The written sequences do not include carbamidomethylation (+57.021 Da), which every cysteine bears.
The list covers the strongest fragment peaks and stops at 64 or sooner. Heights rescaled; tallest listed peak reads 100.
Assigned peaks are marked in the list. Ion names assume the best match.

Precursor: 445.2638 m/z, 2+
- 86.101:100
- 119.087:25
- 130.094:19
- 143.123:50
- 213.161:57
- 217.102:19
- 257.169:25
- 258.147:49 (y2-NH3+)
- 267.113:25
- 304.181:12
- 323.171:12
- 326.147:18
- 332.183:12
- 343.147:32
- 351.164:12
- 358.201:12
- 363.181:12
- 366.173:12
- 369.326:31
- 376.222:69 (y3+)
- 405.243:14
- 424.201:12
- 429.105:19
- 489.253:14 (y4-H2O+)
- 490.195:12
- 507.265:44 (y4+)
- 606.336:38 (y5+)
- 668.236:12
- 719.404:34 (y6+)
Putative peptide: GLLVMTQK, probability 98%
Elemental formula: C39H72N10O11S; Calculated mass: 888.5103 Da; Precursor error: +3.1 ppm; Explained intensity: 31%; Bond coverage: 4 of 7; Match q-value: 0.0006; Source protein: Ribosomal RNA small subunit methyltransferase A (rsmA, O25972); Stretches of unproven order: G1-L2, T6-K8

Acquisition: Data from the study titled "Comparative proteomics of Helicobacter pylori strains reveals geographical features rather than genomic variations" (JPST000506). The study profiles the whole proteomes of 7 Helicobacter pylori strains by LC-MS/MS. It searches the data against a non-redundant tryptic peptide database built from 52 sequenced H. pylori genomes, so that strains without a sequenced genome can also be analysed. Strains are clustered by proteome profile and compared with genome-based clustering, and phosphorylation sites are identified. The sample: organism: Helicobacter pylori. Cleavage enzyme: trypsin.